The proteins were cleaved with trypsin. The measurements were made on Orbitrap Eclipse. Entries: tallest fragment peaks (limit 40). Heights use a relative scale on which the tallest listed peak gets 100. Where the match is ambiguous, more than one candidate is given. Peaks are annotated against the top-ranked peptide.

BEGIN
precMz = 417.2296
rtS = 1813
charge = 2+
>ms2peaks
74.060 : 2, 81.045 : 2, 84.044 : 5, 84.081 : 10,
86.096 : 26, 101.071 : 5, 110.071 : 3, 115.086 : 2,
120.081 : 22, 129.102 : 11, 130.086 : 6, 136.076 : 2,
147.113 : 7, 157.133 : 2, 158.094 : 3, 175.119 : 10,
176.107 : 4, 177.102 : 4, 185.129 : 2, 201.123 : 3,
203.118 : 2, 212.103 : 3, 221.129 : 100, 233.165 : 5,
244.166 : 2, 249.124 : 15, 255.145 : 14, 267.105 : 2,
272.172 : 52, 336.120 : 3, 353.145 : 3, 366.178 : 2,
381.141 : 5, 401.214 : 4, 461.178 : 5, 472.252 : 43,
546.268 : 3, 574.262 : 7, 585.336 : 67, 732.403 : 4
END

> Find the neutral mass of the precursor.
Mass (neutral) 832.445 Da, computed as (m/z − 1.00728) × 2.

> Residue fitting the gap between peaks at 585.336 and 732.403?
With a residue mass of 147.068, phenylalanine (F) matches the gap of 147.067.

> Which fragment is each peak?
mz,ion
221.129,a2
585.336,y5
272.172,y2
472.252,y4
86.096,Imm-L/I
120.081,Imm-F
249.124,b2
255.145,y2-NH3
175.119,y1
84.044,Imm-E-H2O
732.403,y6
401.214,y3
158.094,y1-NH3
74.060,a1
185.129,int(IA)
157.133,int(IA-CO)

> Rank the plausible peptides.
1. TFIAEPR - very high, 99%

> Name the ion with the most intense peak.
m/z 221.129 is a2: the first 2 residues (TF), charge 1+, minus CO.

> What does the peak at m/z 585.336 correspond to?
m/z 585.336 corresponds to y5, i.e. the last 5 residues (IAEPR), charge 1+.